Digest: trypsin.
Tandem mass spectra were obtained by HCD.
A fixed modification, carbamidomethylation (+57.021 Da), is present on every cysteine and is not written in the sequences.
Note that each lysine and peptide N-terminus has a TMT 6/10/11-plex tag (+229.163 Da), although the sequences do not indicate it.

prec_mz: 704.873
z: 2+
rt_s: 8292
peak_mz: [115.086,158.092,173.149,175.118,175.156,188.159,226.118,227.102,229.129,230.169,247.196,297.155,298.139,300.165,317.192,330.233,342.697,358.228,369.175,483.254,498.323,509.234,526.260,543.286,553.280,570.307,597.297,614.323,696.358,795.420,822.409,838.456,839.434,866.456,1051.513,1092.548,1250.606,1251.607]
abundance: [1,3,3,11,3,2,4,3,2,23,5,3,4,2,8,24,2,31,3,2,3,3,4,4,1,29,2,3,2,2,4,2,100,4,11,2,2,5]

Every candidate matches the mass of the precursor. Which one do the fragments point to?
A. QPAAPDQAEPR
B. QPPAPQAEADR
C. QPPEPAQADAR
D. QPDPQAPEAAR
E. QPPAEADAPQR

D
Ion types: b and y; matched: 4 for A, 4 for B, 4 for C, 12 for D and 4 for E.

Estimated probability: 99%
Fragment ions:
| m/z | ion |
|---|---|
| 158.092 | y1-NH3 |
| 175.118 | y1 |
| 226.118 | int. PQ |
| 227.102 | int. PE |
| 229.129 | y2-NH3 |
| 230.169 | intact tag |
| 297.155 | int. PQA |
| 298.139 | int. APE |
| 300.165 | y3-NH3 |
| 317.192 | y3 |
| 330.233 | a1 |
| 358.228 | b1 |
| 369.175 | int. APEA |
| 509.234 | int. PDPQA |
| 526.260 | y10^2+ |
| 543.286 | y5 |
| 553.280 | b3-NH3 |
| 570.307 | b3 |
| 597.297 | y6-NH3 |
| 614.323 | y6 |
| 696.358 | precursor-NH3^2+ |
| 795.420 | b5 |
| 822.409 | y8-NH3 |
| 838.456 | a6 |
| 839.434 | y8 |
| 866.456 | b6 |
| 1051.513 | y10 |
| 1092.548 | b8 |